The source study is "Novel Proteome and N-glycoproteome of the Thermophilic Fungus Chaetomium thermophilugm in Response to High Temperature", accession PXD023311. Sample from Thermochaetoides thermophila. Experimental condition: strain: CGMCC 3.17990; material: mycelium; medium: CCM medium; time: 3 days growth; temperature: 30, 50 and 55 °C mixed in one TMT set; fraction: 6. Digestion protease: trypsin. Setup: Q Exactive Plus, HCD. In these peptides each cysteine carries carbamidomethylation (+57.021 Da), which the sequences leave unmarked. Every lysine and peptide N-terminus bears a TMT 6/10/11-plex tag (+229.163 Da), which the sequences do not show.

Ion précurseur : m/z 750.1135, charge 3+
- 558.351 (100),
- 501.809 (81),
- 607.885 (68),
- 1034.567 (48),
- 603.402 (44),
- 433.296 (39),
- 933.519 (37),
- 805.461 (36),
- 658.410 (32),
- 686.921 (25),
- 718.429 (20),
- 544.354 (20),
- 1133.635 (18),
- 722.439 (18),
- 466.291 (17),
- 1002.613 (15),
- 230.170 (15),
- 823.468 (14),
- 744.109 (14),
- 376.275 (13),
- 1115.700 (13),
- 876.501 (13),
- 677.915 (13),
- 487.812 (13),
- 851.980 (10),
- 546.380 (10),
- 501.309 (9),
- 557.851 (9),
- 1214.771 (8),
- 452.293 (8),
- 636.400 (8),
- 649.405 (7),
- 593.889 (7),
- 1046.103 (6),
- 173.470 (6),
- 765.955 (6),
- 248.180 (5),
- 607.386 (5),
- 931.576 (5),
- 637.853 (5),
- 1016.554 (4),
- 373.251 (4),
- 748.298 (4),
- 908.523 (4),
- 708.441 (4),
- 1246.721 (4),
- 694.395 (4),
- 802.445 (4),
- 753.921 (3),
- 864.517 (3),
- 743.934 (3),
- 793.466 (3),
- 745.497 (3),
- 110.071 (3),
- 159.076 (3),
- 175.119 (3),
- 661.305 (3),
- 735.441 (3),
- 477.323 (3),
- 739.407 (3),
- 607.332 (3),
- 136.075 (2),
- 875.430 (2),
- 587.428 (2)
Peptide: KGTWAIVTGASDGLGK, confident, 99%
PTMs: only the fixed ones | Chemical formula: C93[13C]12H173N22[15N]3O28 | Calculated monoisotopic mass: 2247.3196 Da | Precursor mass error: -0.4 ppm | Matched intensity: 83% | Cleavages seen: 14 of 15 | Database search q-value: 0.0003 | Measured neutral mass: 2247.319 Da | Order not shown by the fragments: G2-T3
Annotated peaks: int GT = 159.08; whole tag = 230.17; b3++ = 373.25; y1 = 376.28; y2 = 433.30; b4++ = 466.29; b5++ = 501.81; y3 = 546.38; b6++ = 558.35; b1 = 587.43; y4 = 603.40; b7++ = 607.89; b8-H2O++ = 649.41; b8++ = 658.41; b9-H2O++ = 677.92; b9++ = 686.92; y5 = 718.43; b10++ = 722.44; precursor-H2O+++ = 744.11; b3 = 745.50; b11++ = 765.96; y6 = 805.46; b12++ = 823.47; b13++ = 851.98; y7 = 876.50; b14++ = 908.52; b4 = 931.58; y8 = 933.52; b5 = 1002.61; y9-H2O = 1016.55; y9 = 1034.57; b6 = 1115.70; y10 = 1133.64; b7 = 1214.77; y11 = 1246.72